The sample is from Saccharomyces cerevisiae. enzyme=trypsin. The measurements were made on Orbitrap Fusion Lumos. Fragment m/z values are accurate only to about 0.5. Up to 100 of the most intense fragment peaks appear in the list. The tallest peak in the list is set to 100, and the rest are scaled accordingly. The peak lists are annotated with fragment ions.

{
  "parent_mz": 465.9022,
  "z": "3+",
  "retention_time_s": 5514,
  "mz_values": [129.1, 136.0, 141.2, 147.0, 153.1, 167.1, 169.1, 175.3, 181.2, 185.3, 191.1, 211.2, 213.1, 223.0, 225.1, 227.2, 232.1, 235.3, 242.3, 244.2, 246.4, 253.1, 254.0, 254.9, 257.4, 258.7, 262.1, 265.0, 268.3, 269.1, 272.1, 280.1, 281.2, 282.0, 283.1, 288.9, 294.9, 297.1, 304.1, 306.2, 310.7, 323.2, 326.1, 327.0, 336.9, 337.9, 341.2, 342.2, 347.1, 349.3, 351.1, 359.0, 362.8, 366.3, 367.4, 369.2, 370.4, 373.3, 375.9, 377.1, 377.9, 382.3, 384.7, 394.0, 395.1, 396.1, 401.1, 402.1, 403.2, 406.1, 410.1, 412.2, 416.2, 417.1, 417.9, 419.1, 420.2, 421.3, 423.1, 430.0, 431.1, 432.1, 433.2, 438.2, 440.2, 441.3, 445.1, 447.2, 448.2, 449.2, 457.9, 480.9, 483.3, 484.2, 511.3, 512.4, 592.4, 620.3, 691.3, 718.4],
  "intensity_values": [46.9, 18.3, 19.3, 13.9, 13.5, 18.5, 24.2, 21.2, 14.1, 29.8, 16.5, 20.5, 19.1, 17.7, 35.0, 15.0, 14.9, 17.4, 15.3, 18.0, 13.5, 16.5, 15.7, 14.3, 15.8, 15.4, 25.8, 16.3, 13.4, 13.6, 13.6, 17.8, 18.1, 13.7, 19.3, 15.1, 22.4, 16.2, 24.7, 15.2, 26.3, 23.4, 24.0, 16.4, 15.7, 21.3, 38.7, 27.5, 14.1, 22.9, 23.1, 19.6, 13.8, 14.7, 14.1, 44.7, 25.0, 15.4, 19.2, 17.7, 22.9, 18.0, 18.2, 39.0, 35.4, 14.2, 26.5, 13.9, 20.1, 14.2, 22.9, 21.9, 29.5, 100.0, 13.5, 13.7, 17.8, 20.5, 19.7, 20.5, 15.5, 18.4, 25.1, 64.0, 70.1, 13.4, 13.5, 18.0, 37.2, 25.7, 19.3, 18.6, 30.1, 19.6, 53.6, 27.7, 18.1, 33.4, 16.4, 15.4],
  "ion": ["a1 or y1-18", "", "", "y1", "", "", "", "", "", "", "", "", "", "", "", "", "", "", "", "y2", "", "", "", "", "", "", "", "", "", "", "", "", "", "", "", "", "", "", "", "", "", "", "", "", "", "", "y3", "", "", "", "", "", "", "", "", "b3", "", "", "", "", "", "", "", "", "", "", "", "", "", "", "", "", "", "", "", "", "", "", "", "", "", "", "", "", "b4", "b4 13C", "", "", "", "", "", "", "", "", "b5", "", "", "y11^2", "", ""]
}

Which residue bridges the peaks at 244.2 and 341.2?
Gap of 97.0 observed, consistent with residue mass 97.1 for proline (P).

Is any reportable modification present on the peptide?
Yes, modified as follows: phosphorylation on T7 and phosphorylation on S9.

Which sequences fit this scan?
RLVAAPT(ph)VS(ph)PPK
Chance of being right: 0.99